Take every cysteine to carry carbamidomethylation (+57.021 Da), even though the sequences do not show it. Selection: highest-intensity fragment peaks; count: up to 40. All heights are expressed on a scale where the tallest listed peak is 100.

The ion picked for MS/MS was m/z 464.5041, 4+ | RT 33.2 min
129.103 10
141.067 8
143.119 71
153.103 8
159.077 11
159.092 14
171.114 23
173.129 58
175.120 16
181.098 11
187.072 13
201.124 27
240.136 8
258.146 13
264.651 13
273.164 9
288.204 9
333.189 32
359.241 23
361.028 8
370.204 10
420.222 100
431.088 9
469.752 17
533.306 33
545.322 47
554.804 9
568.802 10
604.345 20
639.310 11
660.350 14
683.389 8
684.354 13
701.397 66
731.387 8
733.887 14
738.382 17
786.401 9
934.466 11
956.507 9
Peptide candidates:
1. GLSLVDKENTPPALSGTR | high, 99%
PTMs: none
Molecular formula: C79H135N23O28
Mass error: +1.4 ppm
Cleavages seen: 9 of 17
From protein: Ribonucleoside-diphosphate reductase subunit M2 (RRM2, P31350)
Residues: 24-41
Measured neutral mass: 1853.987 Da
Matched peaks:
129.103 10 ?
141.067 8 internal-GT-H2O
143.119 71 a2
153.103 8 b2-H2O
159.077 11 internal-GT
159.092 14 ?
171.114 23 b2
173.129 58 internal-LS-CO
175.120 16 y1
181.098 11 ?
187.072 13 ?
201.124 27 internal-LS
240.136 8 b3-H2O
258.146 13 b3
264.651 13 ?
273.164 9 ?
288.204 9 ?
333.189 32 y3
359.241 23 ?
361.028 8 ?
370.204 10 ?
420.222 100 y4
431.088 9 ?
469.752 17 b9-H2O++
533.306 33 y5
545.322 47 ?
554.804 9 ?
568.802 10 b11-H2O++
604.345 20 y6
639.310 11 ?
660.350 14 ?
683.389 8 y7-H2O
684.354 13 ?
701.397 66 y7
731.387 8 ?
733.887 14 y14-H2O++
738.382 17 ?
786.401 9 ?
934.466 11 ?
956.507 9 b9

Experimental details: This one is from Homo sapiens. Digestion enzyme: trypsin. Fragmentation was done with HCD.